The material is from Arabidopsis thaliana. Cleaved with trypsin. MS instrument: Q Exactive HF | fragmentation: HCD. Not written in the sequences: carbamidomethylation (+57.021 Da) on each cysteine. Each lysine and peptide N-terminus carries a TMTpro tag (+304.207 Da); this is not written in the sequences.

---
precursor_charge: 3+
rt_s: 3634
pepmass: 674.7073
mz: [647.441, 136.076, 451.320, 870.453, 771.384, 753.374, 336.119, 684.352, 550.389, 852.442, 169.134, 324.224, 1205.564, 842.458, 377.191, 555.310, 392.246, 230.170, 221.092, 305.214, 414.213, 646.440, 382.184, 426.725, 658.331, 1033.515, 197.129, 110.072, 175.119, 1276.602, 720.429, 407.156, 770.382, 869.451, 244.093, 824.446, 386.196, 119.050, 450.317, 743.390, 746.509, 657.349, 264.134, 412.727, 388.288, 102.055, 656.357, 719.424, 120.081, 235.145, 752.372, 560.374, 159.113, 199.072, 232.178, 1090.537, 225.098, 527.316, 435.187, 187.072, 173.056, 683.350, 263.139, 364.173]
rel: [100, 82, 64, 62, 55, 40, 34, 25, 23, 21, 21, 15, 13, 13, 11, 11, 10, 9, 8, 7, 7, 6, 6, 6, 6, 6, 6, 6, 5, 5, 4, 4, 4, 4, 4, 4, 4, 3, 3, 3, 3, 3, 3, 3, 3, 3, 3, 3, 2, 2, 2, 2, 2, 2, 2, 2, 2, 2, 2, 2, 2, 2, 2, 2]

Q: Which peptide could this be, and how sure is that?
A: SYESVYGDAVPVK
Assignment confidence: 99%

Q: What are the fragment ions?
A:
Imm-E: 102.055
Imm-Y: 136.076
int(VP-CO): 169.134
int(GD): 173.056
int(DA): 187.072
int(VP): 197.129
int(YG): 221.092
int(VY-CO): 235.145
int(GDA): 244.093
int(VY): 263.139
intact tag: 305.214
y3++: 324.224
int(YGD): 336.119
b1: 392.246
int(YGDA): 407.156
int(VYGD): 435.187
y1: 451.320
a2: 527.316
y2: 550.389
b2: 555.310
y3: 647.441
a3: 656.357
b3: 684.352
a4: 743.390
y4: 746.509
b4-H2O: 753.374
b4: 771.384
a5: 842.458
b5-H2O: 852.442
b5: 870.453
b6: 1033.515
b7: 1090.537
b8: 1205.564
b9: 1276.602

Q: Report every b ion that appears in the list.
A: b1, b2, b3, b4, b5, b6, b7, b8 and b9.

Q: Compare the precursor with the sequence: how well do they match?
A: The calculated m/z is 674.7062, so the error is +1.7 ppm.

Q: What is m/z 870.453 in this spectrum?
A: m/z 870.453: b5, the first 5 residues (SYESV), charge 1+.